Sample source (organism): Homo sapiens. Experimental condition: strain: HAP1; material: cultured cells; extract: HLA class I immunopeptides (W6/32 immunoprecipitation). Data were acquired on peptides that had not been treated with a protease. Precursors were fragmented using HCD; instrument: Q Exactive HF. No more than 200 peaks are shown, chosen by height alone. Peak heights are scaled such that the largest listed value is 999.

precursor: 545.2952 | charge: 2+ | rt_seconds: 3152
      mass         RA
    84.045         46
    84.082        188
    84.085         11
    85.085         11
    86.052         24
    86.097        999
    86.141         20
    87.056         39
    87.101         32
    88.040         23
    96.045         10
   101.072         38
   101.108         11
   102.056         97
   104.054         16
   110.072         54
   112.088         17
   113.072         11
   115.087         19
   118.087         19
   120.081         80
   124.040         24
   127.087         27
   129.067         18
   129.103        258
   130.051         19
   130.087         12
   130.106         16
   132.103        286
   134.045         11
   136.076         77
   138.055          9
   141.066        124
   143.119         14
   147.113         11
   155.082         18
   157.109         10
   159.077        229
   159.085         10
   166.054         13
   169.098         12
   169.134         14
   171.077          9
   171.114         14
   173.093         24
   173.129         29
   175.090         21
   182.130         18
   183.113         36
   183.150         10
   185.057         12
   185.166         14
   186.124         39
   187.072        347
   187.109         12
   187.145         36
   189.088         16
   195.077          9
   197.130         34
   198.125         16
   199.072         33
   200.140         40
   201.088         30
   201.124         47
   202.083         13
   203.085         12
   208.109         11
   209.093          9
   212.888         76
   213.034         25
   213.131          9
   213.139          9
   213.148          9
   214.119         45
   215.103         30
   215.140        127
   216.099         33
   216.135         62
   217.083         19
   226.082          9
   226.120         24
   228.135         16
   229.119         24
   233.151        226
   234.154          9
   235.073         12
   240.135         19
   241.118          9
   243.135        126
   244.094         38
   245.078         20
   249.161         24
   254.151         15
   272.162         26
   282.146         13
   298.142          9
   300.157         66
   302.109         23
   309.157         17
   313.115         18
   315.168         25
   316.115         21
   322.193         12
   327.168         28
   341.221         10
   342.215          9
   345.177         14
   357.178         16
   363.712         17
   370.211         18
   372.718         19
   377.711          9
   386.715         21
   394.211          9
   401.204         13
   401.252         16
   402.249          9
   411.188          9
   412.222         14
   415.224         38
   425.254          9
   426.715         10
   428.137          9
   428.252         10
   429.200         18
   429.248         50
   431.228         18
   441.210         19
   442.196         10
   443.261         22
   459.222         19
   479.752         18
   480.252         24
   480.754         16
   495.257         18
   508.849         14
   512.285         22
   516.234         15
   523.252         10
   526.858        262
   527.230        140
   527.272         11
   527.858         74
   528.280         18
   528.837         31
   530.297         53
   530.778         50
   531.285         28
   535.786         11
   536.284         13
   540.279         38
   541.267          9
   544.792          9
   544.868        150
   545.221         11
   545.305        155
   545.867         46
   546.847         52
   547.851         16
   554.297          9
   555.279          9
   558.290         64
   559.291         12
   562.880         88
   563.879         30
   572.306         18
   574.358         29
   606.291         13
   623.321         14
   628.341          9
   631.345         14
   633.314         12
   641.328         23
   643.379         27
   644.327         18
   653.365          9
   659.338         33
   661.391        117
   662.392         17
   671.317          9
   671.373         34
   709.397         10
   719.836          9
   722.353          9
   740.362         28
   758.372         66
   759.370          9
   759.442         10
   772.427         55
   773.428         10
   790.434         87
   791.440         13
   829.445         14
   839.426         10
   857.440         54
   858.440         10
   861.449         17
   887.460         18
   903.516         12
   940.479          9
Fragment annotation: 84.05 is imm E-H2O | 84.08 is imm K-NH3 | 85.09 is imm K-NH3+i | 86.10 is imm L/I | 87.10 is imm L/I+i | 101.11 is imm K | 102.06 is imm E | 132.10 is y(1) | 173.09 is a(2) | 201.09 is b(2) | 243.14 is y(2)-H2O | 272.16 is a(3) | 282.15 is b(3)-H2O | 300.16 is b(3) | 315.17 is int KGE | 322.19 is y(6)-H2O^2 | 327.17 is int ESK-H2O | 345.18 is int ESK | 377.71 is b(7)-H2O^2 | 386.72 is b(7)^2 | 401.20 is a(4) | 401.25 is int SKKG | 411.19 is b(4)-H2O | 415.22 is b(8)^2 | 428.25 is y(4)-H2O | 429.20 is b(4) | 443.26 is int KKGE | 479.75 is b(9)^2 | 516.23 is b(5) | 574.36 is y(5) | 643.38 is y(6)-H2O | 644.33 is b(6) | 661.39 is y(6) | 662.39 is y(6)+i | 772.43 is b(7) | 773.43 is b(7)+i | 790.43 is y(7) | 791.44 is y(7)+i | 829.45 is b(8) | 940.48 is b(9)-H2O
Best candidate: AEVESKKGEL - 99%
Modified residues: none
Monoisotopic mass: 1088.5714 Da
Error: +4.1 ppm
Share of listed intensity explained: 33%
Bonds covered: 8 of 9
Source protein: Nesprin-1 (SYNE1, Q8NF91)
Residues: 1811-1820
Residues the ladder does not order: A1-E2